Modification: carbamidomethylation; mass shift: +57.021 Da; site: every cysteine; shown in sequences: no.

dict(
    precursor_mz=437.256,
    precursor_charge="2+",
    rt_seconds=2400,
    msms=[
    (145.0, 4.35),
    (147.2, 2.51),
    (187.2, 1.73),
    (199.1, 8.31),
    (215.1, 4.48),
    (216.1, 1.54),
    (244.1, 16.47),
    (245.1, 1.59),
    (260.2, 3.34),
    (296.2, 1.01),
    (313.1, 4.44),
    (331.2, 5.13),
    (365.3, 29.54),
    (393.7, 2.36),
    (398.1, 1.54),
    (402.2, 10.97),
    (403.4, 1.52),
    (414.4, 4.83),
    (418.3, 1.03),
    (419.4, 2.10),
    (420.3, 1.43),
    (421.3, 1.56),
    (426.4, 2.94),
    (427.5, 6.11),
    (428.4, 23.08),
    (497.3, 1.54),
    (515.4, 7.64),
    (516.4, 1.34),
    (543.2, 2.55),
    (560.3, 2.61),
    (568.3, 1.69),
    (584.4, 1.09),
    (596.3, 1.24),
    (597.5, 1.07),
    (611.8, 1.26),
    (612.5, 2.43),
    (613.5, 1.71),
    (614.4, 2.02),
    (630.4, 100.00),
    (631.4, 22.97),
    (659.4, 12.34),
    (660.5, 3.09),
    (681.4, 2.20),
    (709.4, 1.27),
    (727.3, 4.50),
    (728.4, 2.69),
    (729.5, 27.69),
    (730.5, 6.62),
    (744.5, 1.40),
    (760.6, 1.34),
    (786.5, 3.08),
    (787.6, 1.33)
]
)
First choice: SGVS[+27.9949]LAALK
How sure: 90%
Theoretical neutral mass: 872.4967 Da; Precursor neutral mass: 872.497 Da
Marked peaks: y6 at 630.4; y7^2+ at 365.3; y7 at 729.5; p-H2O^2+ at 428.4; y6 13C at 631.4; b3 at 244.1; y4 at 402.2; y5 at 515.4; y7 13C at 730.5; y3 at 331.2; b8 at 727.3; y3-H2O at 313.1; b2 at 145.0; y2 at 260.2; y8 at 786.5; b8 13C at 728.4; b6 at 543.2; y1 at 147.2; y6-H2O at 612.5; y8^2+ at 393.7; b7 at 614.4; y4 13C at 403.4; y5 13C at 516.4; y8 13C at 787.6

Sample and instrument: Sample species: Homo sapiens. Proximity labeling was used to identify Siglec-7 counterreceptor proteins on the chronic lymphocytic leukemia B cell line JVM-3. Cells were labeled with peroxidase-complexed wild-type Siglec-7-Fc or the binding-deficient Siglec-7(R124A)-Fc control, and biotinylated proteins were captured and identified by LC-MS/MS. Sample conditions: strain: JVM-3; material: cells; treatment: Siglec-7(R124A)-Fc binding-deficient control bait; extract: streptavidin pull-down of proximity-biotinylated proteins. Protein cleavage by trypsin. The peptide ions were fragmented by CID; the mass spectrometer was LTQ Orbitrap Elite. Fragment m/z values are accurate only to about 0.5.